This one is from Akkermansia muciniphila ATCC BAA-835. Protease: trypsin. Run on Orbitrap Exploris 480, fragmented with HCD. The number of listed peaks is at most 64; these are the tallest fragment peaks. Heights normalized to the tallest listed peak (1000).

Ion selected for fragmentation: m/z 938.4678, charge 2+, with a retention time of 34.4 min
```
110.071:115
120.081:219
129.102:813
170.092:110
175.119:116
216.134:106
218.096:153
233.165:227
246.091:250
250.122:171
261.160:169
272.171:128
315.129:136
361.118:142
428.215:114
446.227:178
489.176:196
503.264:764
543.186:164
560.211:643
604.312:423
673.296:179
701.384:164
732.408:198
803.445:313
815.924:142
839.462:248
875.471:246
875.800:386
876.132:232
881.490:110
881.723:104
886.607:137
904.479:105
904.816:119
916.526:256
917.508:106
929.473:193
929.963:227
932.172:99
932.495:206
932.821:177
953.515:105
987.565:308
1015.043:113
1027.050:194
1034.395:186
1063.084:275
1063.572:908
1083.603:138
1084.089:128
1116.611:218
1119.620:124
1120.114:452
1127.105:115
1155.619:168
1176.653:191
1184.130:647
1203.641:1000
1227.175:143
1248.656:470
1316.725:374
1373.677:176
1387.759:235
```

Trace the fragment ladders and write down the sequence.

The 2+ precursor at m/z 938.4678 corresponds to a neutral mass of 1874.921 Da.

The y ladder begins at 19.018 (water plus a proton) and is read from the C-terminus:
y2 250.122: +231.104 = maybe C + K; order not shown
y? 503.264: +253.142 = maybe P + R; order not shown
y? 604.312: +101.048 = T
y? 732.408: +128.096 = K
y? 803.445: +71.037 = A
y? 916.526: +113.081 = L/I
y? 987.565: +71.039 = A
y? 1116.611: +129.046 = E
y? 1203.641: +87.030 = S
y? 1316.725: +113.084 = L/I
y? 1387.759: +71.034 = A
Last y -> MH+ (whole peptide): 488.17 = residues not identified by this step

b series | from N-terminus | start H+ (1.007):
b2 246.091: +245.084 = maybe M + N; order not shown
b3 361.118: +115.027 = D
b4 489.176: +128.058 = Q
b5 560.211: +71.035 = A
b6 673.296: +113.085 = L/I
b? 1373.677: +700.381 = residues not identified by this step

Sequence with mass gaps: (245.084 Da)DQALSEALAKT(253.142 Da)(231.104 Da). I and L are not distinguished.

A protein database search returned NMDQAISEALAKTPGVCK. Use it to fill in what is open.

NM accounts for the 245.084 gap (calc. 245.083).
PGV accounts for the 253.142 gap (calc. 253.143).
CK accounts for the 231.104 gap (calc. 231.104).
Calculated mass 1874.923 Da; observed 1874.921 Da.

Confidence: very high
Fragment matches:
* 250.122 = y2
* 503.264 = y5
* 604.312 = y6
* 732.408 = y7
* 803.445 = y8
* 916.526 = y9
* 987.565 = y10
* 1116.611 = y11
* 1203.641 = y12
* 1316.725 = y13
* 1387.759 = y14
* 815.924 = y16++
* 246.091 = b2
* 361.118 = b3
* 489.176 = b4
* 560.211 = b5
* 673.296 = b6
* 1373.677 = b13
* 129.102 = y1-H2O
* 543.186 = b5-NH3
* 218.096 = a2
* 929.963 = precursor-NH3++
* 315.129 = int. DQA
* 428.215 = int. DQAI